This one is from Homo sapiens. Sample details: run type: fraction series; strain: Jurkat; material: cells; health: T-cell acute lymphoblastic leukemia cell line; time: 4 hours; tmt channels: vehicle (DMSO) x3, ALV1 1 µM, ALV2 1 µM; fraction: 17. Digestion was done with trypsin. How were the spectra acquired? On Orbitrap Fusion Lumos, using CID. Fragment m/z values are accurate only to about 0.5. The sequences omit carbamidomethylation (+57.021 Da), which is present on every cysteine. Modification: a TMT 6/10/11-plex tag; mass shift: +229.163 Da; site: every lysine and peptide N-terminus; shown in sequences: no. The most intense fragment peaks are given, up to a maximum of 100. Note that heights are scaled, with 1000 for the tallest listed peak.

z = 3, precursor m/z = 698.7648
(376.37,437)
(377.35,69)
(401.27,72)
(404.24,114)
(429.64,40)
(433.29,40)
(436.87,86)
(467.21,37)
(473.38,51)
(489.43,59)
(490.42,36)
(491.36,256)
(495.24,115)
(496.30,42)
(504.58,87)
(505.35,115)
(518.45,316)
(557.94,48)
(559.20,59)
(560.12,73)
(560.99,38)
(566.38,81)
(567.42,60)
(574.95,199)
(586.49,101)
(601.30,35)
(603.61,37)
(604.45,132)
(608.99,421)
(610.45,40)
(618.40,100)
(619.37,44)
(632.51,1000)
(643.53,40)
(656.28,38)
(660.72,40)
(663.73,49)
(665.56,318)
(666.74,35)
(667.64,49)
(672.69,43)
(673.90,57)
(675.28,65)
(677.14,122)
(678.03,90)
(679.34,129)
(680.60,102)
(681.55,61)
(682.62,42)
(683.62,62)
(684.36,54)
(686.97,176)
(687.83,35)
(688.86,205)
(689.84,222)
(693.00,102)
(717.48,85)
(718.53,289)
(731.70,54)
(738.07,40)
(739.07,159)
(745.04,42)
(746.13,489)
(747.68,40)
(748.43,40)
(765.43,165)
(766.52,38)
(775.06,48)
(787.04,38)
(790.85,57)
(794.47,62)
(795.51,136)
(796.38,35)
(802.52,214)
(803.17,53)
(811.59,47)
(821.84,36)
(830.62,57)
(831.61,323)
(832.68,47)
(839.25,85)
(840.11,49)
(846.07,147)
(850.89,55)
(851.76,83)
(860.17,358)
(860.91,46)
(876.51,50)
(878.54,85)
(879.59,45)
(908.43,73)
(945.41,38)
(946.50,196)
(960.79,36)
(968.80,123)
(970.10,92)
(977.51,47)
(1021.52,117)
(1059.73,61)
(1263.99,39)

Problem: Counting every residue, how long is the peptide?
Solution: A total of 12 residues.

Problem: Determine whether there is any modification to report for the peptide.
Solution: No, none.

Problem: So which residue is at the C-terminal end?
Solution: K, that is, lysine.

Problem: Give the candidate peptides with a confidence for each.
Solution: KLTAYLDLNLDK, very high

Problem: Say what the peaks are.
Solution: y(1) = 376.37, y(2) = 491.36, y(3) = 604.45, y(4) = 718.53, y(5) = 831.61, y(6) = 946.50, y(7) = 1059.73, b(4) 2+ = 436.87, b(5) 2+ = 518.45, b(6) 2+ = 574.95, b(7) = 1263.99, b(7) 2+ = 632.51, b(9) 2+ = 746.13, b(10) 2+ = 802.52, b(11) 2+ = 860.17, y(2)-H2O = 473.38, y(3)-H2O = 586.49, b(8) 2+ or y(10)-H2O 2+ = 688.86, precursor-H2O 3+ = 693.00, y(1) isotope = 377.35, y(5) isotope = 832.68

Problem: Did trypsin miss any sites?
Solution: 1, on the C-terminal side of K1.

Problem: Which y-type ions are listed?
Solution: y1, y2, y3, y4, y5, y6 and y7.